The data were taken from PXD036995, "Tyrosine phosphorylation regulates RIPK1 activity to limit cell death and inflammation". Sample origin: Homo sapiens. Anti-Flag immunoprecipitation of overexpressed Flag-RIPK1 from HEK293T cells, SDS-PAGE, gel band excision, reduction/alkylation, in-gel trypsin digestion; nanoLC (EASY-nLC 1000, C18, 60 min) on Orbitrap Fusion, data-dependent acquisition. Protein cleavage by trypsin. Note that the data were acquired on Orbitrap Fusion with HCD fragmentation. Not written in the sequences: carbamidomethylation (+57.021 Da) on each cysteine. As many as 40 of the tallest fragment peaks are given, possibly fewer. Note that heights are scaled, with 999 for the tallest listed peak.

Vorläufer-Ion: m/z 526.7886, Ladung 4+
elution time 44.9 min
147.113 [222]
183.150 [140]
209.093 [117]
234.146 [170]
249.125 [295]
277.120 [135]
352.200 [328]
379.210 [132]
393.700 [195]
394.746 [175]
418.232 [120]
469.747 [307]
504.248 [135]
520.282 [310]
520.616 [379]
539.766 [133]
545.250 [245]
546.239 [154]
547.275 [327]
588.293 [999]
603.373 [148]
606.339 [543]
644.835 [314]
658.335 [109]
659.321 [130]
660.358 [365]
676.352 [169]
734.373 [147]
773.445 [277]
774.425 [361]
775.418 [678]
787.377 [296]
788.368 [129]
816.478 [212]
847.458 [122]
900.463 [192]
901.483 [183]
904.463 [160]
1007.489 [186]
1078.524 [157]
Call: LQHINPLLPACLNKEESK - 99%
Modifications: only the fixed ones; Calculated mass: 2103.1147 Da; Error: +5.0 ppm; Explained intensity: 38%; Protein: Mini-chromosome maintenance complex-binding protein (MCMBP, Q9BTE3); Taxon: Homo sapiens; Measured neutral mass: 2103.125 Da
Explained peaks:
147.113 [222] <y1>
183.150 [140] <none>
209.093 [117] <none>
234.146 [170] <y2>
249.125 [295] <none>
277.120 [135] <none>
352.200 [328] <b6 2+>
379.210 [132] <b3>
393.700 [195] <none>
394.746 [175] <none>
418.232 [120] <none>
469.747 [307] <none>
504.248 [135] <y8 2+>
520.282 [310] <none>
520.616 [379] <none>
539.766 [133] <y9 2+>
545.250 [245] <none>
546.239 [154] <none>
547.275 [327] <none>
588.293 [999] <y10 2+>
603.373 [148] <none>
606.339 [543] <b5>
644.835 [314] <y11 2+>
658.335 [109] <none>
659.321 [130] <none>
660.358 [365] <none>
676.352 [169] <none>
734.373 [147] <y6>
773.445 [277] <none>
774.425 [361] <none>
775.418 [678] <none>
787.377 [296] <none>
788.368 [129] <none>
816.478 [212] <b7>
847.458 [122] <y7>
900.463 [192] <none>
901.483 [183] <none>
904.463 [160] <none>
1007.489 [186] <y8>
1078.524 [157] <y9>